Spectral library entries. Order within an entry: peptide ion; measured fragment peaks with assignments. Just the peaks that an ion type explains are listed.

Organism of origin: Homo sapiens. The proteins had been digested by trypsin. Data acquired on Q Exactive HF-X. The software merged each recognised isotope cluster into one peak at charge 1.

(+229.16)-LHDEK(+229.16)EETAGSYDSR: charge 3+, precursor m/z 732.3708
	110.072[153] immonium H
	112.087[31] immonium R-NH3
	136.076[46] immonium Y
	158.093[53] y1-NH3+
	175.120[151] y1+
	216.099[20] AGS internal
	230.171[460] tag ion
	244.141[21] y2-H2O+
	245.125[60] y2-NH3+
	253.094[24] HD internal
	262.152[1000] y2+
	315.260[91] a1+
	343.255[151] b1+
	452.320[21] a2+
	480.315[49] b2+
	595.342[161] b3+
	684.297[25] y6+
	724.385[28] b4+
	856.386[62] y8+
	1081.645[26] b5+
	1114.468[22] y10+
	1210.687[49] b6+
	1311.736[33] a7+
	1339.731[75] b7+
	1422.767[47] b8-H2O+
	1440.782[43] b8+
	1471.727[37] y11+
	1483.823[21] a9+
	1511.817[23] b9+
	1568.837[44] b10+
	1582.762[24] y12-H2O+
	1600.771[119] y12+
	1627.874[30] a11+
	1637.860[46] b11-H2O+
	1655.868[30] b11+
	2195.106[428] precursor+
Probability correct: 0.99

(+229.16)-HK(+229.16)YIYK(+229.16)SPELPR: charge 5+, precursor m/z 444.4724
	102.055[105] immonium E
	110.072[1000] immonium H
	136.076[182] immonium Y
	175.119[81] y1+
	184.119[31] b1++
	230.171[484] tag ion
	255.146[64] y2-NH3+
	272.172[111] y2+
	367.230[32] b1+
	385.257[98] y3+
	514.298[43] y4+
	611.354[111] y5+
	696.494[49] a2+
	724.489[278] b2+
	859.558[168] a3+
	887.552[276] b3+
	972.642[87] a4+
	1000.637[100] b4+
	1055.643[53] y7+
	1163.702[26] b5+
	1218.709[42] y8+
	1492.965[72] a6+
	1520.959[92] b6+
	1579.997[52] a7+
	1607.991[52] b7+
Probability correct: 0.99